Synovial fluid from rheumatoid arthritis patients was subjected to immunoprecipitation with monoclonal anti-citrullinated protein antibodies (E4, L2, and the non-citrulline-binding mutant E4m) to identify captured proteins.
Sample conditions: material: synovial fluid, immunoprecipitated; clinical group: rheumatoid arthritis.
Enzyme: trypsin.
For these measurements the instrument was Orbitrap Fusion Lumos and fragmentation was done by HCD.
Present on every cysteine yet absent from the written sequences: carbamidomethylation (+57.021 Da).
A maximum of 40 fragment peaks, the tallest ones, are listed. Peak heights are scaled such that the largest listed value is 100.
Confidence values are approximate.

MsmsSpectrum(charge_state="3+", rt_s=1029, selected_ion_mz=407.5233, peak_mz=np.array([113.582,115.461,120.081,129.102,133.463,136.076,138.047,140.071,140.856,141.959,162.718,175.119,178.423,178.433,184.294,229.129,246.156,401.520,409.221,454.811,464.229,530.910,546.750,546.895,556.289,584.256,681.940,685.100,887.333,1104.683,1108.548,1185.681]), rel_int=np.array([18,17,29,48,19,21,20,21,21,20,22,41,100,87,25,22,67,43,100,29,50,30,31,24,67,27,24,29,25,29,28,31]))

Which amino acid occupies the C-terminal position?
Arginine (R).

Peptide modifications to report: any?
Yes, record oxidation on M4.

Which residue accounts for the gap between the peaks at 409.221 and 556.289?
The residue mass of phenylalanine (F) is 147.068, which matches the gap of 147.068.

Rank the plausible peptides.
1) QTCM[+15.9949]KFYAR 0.99

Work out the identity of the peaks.
immonium F: 120.081
immonium Y: 136.076
y_1: 175.119
y_2-NH3: 229.129
y_2: 246.156
parent-H2O³⁺: 401.520
y_3: 409.221
y_8²⁺: 546.750
y_4: 556.289